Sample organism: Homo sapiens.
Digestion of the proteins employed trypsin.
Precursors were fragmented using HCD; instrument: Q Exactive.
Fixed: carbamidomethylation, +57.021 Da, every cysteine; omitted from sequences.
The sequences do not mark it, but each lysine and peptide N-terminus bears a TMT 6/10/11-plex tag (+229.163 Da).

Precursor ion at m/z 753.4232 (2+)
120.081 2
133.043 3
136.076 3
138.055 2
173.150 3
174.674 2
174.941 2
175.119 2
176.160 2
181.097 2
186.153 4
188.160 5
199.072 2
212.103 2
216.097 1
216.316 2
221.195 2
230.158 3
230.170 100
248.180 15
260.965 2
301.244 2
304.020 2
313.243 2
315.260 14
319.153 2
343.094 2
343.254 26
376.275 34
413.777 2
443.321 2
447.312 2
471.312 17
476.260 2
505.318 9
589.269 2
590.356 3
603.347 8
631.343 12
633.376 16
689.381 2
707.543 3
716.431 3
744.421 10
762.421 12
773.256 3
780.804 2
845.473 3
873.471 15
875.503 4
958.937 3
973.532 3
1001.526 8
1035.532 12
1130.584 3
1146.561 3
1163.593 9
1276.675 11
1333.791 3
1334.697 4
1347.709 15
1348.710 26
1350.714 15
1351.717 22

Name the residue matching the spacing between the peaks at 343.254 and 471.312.
The observed gap, 128.058, agrees with the residue mass of glutamine (Q), 128.059.

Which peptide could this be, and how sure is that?
LQCLEQEK (very high)

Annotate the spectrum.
{"376.275": "y1", "505.318": "y2", "633.376": "y3", "762.421": "y4", "875.503": "y5", "1035.532": "y6", "1163.593": "y7", "343.254": "b1", "471.312": "b2", "631.343": "b3", "744.421": "b4", "873.471": "b5", "1001.526": "b6", "1146.561": "y7-NH3", "315.260": "a1", "443.321": "a2", "603.347": "a3", "716.431": "a4", "845.473": "a5", "973.532": "a6", "133.043": "imm C(cam)", "230.170": "intact tag"}

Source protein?
Serine/threonine-protein kinase MRCK gamma (CDC42BPG, Q6DT37), residues 419 to 426.

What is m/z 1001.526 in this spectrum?
The peak at m/z 1001.526 is b6: the first 6 residues (LQCLEQ), charge 1+.

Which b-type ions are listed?
b1, b2, b3, b4, b5 and b6.